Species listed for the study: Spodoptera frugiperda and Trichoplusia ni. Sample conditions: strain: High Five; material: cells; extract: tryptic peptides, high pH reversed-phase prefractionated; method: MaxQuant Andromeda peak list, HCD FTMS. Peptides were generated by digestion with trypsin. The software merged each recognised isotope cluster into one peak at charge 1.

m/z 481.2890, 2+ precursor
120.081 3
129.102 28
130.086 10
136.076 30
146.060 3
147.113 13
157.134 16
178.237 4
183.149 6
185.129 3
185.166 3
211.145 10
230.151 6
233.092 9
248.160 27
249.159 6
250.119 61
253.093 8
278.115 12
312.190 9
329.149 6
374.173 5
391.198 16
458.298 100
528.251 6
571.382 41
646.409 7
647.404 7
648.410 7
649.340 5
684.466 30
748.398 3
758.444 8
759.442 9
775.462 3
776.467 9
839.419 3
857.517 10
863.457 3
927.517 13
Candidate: NYLIPITK (confidence 99%)
Mods: none
Formula: C46H76N10O12
Calculated mass: 960.5644 Da
Intensity explained: 72%
Backbone bonds with an ion: 5 of 7
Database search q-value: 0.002
Precursor neutral mass: 960.563 Da
Residues whose order the peaks leave open: N1-Y2, P5-I6
Annotated peaks: 129.102: y1-H2O | 130.086: y1-NH3 | 136.076: immonium Y | 147.113: y1 | 183.149: int IP-CO | 211.145: int IP | 230.151: y2-H2O | 248.160: y2 | 250.119: a2 | 278.115: b2 | 312.190: int PIT | 374.173: b3-NH3 | 391.198: b3 | 458.298: y4 | 571.382: y5 | 684.466: y6